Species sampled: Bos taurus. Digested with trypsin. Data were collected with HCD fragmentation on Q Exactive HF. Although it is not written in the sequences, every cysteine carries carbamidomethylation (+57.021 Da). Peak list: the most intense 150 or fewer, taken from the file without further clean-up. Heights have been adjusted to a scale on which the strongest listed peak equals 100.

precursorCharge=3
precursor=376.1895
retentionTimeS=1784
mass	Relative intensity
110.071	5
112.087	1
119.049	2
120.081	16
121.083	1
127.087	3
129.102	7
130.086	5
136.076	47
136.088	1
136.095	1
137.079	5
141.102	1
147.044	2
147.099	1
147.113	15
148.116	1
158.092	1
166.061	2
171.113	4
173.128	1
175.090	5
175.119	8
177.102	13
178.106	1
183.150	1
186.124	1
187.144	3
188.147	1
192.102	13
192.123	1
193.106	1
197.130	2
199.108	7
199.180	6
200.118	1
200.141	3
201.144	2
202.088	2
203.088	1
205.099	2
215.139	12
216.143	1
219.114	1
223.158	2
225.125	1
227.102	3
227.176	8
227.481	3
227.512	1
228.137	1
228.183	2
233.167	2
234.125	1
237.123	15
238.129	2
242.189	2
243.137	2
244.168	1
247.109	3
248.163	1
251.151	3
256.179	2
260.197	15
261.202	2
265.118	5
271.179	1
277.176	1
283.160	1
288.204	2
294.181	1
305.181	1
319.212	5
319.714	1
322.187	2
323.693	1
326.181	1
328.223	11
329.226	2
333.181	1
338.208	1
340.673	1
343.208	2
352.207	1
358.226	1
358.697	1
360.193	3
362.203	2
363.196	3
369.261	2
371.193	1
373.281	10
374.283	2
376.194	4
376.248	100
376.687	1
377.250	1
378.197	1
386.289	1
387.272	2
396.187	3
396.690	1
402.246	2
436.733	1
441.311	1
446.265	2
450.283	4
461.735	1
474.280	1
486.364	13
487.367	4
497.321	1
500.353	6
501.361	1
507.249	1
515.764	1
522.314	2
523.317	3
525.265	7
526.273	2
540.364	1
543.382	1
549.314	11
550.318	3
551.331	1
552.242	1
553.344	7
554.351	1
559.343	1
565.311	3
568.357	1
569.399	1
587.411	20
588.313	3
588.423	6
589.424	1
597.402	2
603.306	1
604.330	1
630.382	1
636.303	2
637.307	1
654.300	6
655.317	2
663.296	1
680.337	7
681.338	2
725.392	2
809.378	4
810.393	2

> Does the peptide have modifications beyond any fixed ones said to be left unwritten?
No, none to report.

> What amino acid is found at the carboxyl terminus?
Lysine, symbol K.

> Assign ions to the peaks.
imm F = 120.081; y1 = 147.113; a2 = 177.102; y1-H2O = 129.102; y5 = 680.337; y1-NH3 = 130.086; y6 = 809.378; y3 = 450.283; y6-H2O^2 = 396.187; y4 = 565.311; y5 isotope = 681.338; b2 = 205.099; a2 isotope = 178.106; y6-H2O^2 isotope = 396.690; y4^2 = 283.160; y1 isotope = 148.116; y7^2 = 461.735; imm F isotope = 121.083; y5^2 = 340.673; imm R-NH3 = 112.087

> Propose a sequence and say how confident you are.
GFLEDDFRK, near certain, 99%

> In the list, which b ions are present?
b2.

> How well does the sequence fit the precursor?
Expected m/z 376.1891; deviation +1.1 ppm.